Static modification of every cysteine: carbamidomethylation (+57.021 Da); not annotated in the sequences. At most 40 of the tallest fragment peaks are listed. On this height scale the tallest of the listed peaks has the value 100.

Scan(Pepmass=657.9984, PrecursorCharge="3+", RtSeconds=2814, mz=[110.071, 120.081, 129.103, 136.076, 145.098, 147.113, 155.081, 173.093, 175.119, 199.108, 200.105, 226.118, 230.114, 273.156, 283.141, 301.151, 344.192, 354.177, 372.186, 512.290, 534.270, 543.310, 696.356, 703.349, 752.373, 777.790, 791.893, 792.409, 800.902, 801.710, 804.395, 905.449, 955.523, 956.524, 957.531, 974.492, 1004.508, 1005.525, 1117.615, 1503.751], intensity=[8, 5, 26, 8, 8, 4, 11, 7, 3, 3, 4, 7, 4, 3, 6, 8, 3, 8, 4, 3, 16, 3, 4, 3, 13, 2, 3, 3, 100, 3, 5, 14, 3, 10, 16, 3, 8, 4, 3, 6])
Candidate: ATAGAPPDSSLVTYELHSR
Estimated probability: 99%
Other possibilities: none close
Formula: C85H134N24O30
Precursor neutral mass: 1970.973 Da
Stretches of unproven order: A1-T2, A3-G4, P7-S10, Y14-E15, H17-S18
What each peak is: y14^2+ (800.902) | y7 (905.449) | y13^2+ (752.373) | b2-18 (155.081) | a2 (145.098) | y8 (1004.508) | immonium Y (136.076) | b5-18 (354.177) | immonium H (110.071) | b4 (301.151) | b2 (173.093) | b3-18 (226.118) | b4-18 (283.141) | y13 (1503.751) | y6 (804.395) | int(TAG) (230.114) | b5 (372.186) | y3^2+ (200.105) | y4 (512.290) | a4 (273.156) | y9 (1117.615) | y1 (175.119) | y14-18^2+ (791.893) | a5 (344.192)

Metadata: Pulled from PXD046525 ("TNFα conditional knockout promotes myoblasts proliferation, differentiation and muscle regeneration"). Taxon: Mus musculus. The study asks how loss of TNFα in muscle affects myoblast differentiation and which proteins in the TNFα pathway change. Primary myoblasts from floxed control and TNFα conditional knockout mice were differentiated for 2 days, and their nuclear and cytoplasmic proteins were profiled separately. Digestion protease: trypsin. These are HCD spectra acquired on Orbitrap Exploris 480.